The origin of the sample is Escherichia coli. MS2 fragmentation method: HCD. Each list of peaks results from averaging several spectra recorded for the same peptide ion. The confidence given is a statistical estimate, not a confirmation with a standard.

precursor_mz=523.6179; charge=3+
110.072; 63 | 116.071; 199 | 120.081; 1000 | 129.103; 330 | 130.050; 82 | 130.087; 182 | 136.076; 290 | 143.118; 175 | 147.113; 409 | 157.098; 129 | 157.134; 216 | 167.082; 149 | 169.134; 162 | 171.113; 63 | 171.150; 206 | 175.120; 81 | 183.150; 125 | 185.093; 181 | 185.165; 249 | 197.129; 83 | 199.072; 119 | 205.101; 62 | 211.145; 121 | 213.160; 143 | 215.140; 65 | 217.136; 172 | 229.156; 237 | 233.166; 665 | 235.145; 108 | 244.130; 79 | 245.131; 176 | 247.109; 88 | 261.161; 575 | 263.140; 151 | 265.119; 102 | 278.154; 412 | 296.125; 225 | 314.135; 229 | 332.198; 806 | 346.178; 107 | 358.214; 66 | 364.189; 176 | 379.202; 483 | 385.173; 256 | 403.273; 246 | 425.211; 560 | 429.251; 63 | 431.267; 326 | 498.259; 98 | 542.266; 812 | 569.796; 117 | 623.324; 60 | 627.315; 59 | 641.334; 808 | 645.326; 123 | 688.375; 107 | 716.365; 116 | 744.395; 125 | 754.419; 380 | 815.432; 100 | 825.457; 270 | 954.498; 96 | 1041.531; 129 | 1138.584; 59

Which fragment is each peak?
147.113: y1
278.154: y2
379.202: y3
542.266: y4
641.334: y5
754.419: y6
825.457: y7
954.498: y8
1041.531: y9
1138.584: y10
569.796: y10++
261.161: b2
332.198: b3
431.267: b4
744.395: b7
815.432: b8
129.103: y1-H2O
130.087: y1-NH3
623.324: y5-H2O
233.166: a2
403.273: a4
143.118: AV-CO internal
157.098: PS-CO internal
167.082: PS-H2O internal
169.134: VP-CO internal
171.113: AV internal
185.093: PS internal
185.165: LV-CO internal
197.129: VP internal
213.160: LV internal
235.145: VY-CO internal
247.109: YT-H2O internal
263.140: VY internal
265.119: YT internal
296.125: PSE-H2O internal
314.135: PSE internal
346.178: VYT-H2O internal
364.189: VYT internal
385.173: PSEA internal
498.259: PSEAL internal
120.081: imm F
136.076: imm Y

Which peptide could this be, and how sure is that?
{"FLAVPSEALVYTMK": 0.99}

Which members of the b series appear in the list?
b2, b3, b4, b7 and b8.

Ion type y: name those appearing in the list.
y1, y2, y3, y4, y5, y6, y7, y8, y9 and y10.